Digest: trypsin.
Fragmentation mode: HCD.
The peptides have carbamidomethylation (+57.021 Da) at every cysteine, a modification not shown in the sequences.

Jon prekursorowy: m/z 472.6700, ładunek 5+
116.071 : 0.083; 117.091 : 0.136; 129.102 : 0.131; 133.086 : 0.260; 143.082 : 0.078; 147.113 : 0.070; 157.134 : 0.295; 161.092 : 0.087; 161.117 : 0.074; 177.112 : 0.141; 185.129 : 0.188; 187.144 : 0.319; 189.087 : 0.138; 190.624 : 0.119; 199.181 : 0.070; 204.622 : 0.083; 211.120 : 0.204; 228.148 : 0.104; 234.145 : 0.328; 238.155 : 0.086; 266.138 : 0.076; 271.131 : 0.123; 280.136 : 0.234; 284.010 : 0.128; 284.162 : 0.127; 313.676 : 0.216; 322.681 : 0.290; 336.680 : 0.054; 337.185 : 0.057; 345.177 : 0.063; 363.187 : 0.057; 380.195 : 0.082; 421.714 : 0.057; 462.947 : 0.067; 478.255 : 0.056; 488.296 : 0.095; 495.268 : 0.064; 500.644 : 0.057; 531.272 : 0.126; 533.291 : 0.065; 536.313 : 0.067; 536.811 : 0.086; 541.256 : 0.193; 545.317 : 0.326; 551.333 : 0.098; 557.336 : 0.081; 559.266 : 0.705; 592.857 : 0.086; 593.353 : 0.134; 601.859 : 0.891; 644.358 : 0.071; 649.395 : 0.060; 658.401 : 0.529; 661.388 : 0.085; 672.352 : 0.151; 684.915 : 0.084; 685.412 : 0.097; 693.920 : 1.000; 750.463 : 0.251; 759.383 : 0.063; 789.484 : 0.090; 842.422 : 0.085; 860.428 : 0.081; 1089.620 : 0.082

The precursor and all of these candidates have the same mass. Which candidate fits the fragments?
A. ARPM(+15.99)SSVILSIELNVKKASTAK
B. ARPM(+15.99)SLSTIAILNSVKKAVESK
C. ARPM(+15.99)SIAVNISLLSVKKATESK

B; ARPM(+15.99)SLSTIAILNSVKKAVESK. Series b and y, matched ions: 4 for A, 23 for B and 8 for C.

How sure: highly likely
Assigned peaks: y_1-H2O (129.102); y_1 (147.113); int. IA-CO (157.134); int. ST-CO (161.092); int. IA (185.129); int. ST (189.087); b_2-NH3 (211.120); b_2 (228.148); y_2 (234.145); b_5-H2O^2+ (271.131); b_5^2+ (280.136); y_6-NH3^2+ (322.681); b_6^2+ (336.680); y_3-H2O (345.177); y_3 (363.187); b_7^2+ (380.195); b_8-H2O^2+ (421.714); y_13^3+ (462.947); b_9-H2O^2+ (478.255); y_9^2+ (488.296); b_5-CH4SO (495.268); y_14^3+ (500.644); a_5 (531.272); y_5 (533.291); y_10-H2O^2+ (536.313); y_10-H2O^2+ 13C (536.811); b_5-H2O (541.256); y_10^2+ (545.317); b_5 (559.266); y_11-H2O^2+ (592.857); y_11^2+ (601.859); y_6-NH3 (644.358); y_12-H2O^2+ (649.395); y_12^2+ (658.401); y_6 (661.388); b_6 (672.352); y_13-H2O^2+ (684.915); y_13-NH3^2+ (685.412); y_13^2+ (693.920); y_14^2+ (750.463); b_7 (759.383); y_7 (789.484); b_8-H2O (842.422); b_8 (860.428); y_10 (1089.620)